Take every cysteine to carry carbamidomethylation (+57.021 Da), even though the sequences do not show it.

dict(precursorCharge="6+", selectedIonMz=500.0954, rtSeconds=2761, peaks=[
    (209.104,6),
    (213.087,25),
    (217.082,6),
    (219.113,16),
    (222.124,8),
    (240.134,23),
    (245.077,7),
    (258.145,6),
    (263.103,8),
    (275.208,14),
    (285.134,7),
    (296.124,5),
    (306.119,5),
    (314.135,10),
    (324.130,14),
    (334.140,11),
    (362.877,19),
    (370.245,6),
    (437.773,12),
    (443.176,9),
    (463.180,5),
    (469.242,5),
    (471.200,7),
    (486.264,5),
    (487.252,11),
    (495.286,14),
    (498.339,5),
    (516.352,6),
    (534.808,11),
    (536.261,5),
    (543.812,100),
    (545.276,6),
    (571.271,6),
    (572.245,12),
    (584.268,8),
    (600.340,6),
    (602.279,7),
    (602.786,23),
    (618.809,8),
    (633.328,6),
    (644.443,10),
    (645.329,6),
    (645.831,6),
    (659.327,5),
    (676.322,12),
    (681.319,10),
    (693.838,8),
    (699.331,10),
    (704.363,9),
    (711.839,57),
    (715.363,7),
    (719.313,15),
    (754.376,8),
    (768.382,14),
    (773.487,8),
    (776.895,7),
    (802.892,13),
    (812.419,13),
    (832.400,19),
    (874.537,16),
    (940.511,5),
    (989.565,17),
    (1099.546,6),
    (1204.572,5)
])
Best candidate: AFDEKLFTFHADICTLPDTEKQIKK [0.99]
Molecular formula: C136H211N33O41S; Calculated mass: 2994.5161 Da; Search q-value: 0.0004; Source protein: Albumin (ALB, P02769); Taxon: Bos taurus; Neutral mass: 2994.529 Da; Residues whose order the peaks leave open: A1-F2, K5-L6, F7-F9, A11-D12, C14-L16, Q22-I23
Annotated peaks: y2 +KK 275.208; y4 +QI 516.352; y5 +K 644.443; y6 +E 773.487; y7 +T 874.537; y7^2 437.773; y8 +D 989.565; y8^2 495.286; y9^2 +P 543.812; y9^3 362.877; b2 +AF 219.113; b3 +D 334.140; b4 +E 463.180; b6 +KL 704.363; b9 +FTF 1099.546; b10^2 +H 618.809; b12^2 +AD 711.839; b13^2 +I 768.382; y4-H2O 498.339; y9-H2O^2 534.808; internal HA 209.104; internal PD 213.087; internal DT 217.082; internal EK-H2O 240.134; internal DE 245.077; internal EK 258.145; internal FD 263.103; internal FH 285.134; internal PDT-H2O 296.124; internal PDT 314.135; internal HAD 324.130; internal KQI 370.245; internal PDTE 443.176; internal FHAD 471.200; internal TEKQ 487.252; internal PDTEK 571.271; internal PDTEKQ 699.331

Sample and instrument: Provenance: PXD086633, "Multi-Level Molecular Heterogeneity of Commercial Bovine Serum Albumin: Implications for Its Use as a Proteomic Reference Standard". Organism(s): Bos taurus. The study characterises molecular heterogeneity of commercial bovine serum albumin preparations used as proteomic reference standards, including co-purified plasma and milk proteins, genetic variants, non-enzymatic modifications and non-specific proteolysis. Preparations from several commercial suppliers were digested and analysed by nanoflow LC-MS/MS, one run per supplier. Experimental condition: material: commercial serum albumin preparation; commercial source: VWR; extract: reduced, carbamidomethylated, trypsin digest. The peptides result from digestion with trypsin. Measured on Q Exactive (HCD).